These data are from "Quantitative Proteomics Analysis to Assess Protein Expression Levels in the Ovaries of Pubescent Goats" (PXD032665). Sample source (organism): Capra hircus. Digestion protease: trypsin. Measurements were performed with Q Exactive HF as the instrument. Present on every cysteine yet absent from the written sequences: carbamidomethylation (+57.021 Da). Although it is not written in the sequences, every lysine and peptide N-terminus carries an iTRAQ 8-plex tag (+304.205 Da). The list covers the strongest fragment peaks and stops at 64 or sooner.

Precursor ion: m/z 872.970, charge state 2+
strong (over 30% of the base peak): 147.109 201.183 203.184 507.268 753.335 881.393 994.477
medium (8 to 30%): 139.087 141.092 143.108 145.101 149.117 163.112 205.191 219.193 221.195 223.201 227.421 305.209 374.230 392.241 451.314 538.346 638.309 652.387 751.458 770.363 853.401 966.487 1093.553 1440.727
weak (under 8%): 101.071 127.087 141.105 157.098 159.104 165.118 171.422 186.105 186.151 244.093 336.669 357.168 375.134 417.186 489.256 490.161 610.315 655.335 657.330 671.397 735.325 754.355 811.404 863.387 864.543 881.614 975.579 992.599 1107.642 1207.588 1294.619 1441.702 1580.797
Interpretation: SDMDQIVNSK (0.99)
PTMs: only the fixed ones
Formula: C59[13C]14H125N19[15N]2O25S
Theoretical neutral mass: 1743.9287 Da
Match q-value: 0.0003
Neutral mass: 1743.925 Da
Order not fixed by the main ion series: none
Peak labels:
101.07: imm Q
244.09: internal DQ
305.21: intact tag
375.13: internal MDQ
392.24: b1
451.31: y1
489.26: b2-H2O
490.16: internal DMDQ
507.27: b2
538.35: y2
610.32: a3
638.31: b3
652.39: y3
735.33: b4-H2O
751.46: y4
753.34: b4
853.40: a5
863.39: b5-H2O
864.54: y5
881.39: b5
966.49: a6
975.58: y6-NH3
992.60: y6
994.48: b6
1093.55: b7
1207.59: b8
1294.62: b9